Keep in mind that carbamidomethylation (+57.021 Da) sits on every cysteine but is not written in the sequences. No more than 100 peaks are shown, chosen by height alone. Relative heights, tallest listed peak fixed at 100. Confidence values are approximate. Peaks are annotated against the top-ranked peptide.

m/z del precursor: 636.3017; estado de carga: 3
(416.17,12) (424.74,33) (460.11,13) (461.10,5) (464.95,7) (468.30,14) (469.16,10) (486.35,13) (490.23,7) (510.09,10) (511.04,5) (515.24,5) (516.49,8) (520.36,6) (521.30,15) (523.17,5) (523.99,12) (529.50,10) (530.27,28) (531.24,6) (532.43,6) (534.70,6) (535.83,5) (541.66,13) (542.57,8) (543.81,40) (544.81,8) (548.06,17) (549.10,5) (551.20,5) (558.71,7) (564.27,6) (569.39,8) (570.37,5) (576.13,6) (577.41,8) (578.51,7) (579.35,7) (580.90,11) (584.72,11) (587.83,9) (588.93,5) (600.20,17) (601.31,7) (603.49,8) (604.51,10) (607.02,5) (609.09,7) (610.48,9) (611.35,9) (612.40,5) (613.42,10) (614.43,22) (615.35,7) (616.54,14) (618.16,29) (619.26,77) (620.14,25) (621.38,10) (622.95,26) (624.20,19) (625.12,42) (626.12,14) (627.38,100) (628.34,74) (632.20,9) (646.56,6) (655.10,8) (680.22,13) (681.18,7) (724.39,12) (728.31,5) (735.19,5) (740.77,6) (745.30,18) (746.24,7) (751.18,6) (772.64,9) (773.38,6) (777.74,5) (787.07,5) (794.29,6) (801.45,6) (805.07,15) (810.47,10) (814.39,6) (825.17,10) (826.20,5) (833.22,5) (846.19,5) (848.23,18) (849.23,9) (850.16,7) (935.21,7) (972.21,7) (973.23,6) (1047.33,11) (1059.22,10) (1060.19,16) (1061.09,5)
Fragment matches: 424.74 (y8²⁺); 460.11 (y4); 461.10 (y4 13C); 468.30 (y9²⁺); 530.27 (b10²⁺); 541.66 (y10²⁺); 614.43 (b12²⁺); 680.22 (y6); 681.18 (y6 13C); 724.39 (b14²⁺); 751.18 (y7); 772.64 (b15²⁺); 825.17 (b8); 826.20 (b8 13C); 848.23 (y8); 849.23 (y8 13C); 935.21 (y9); 972.21 (b9); 1059.22 (b10)
Plausible peptides: {"DSHGSLEVFSPAGYPSTR": 0.90}
Chemical formula: C83H123N23O29; Calculated mass: 1905.8857 Da; Mass error: -1.3 ppm; Backbone bonds with an ion: 7 of 17; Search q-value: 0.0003; Protein: non-specific serine/threonine protein kinase (KP509_24G066200, A0A8T2RY73); Position in protein: 40-57; Taxon: Ceratopteris richardii

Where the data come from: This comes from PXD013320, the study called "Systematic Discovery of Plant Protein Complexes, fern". organism=Ceratopteris richardii. Conditions of this sample: run type: fraction series; material: frond extract; extract: native extract, size exclusion chromatography. Enzyme: trypsin. The measurements were made on Orbitrap Fusion. Fragment masses are of low resolution, good to about 0.5 m/z.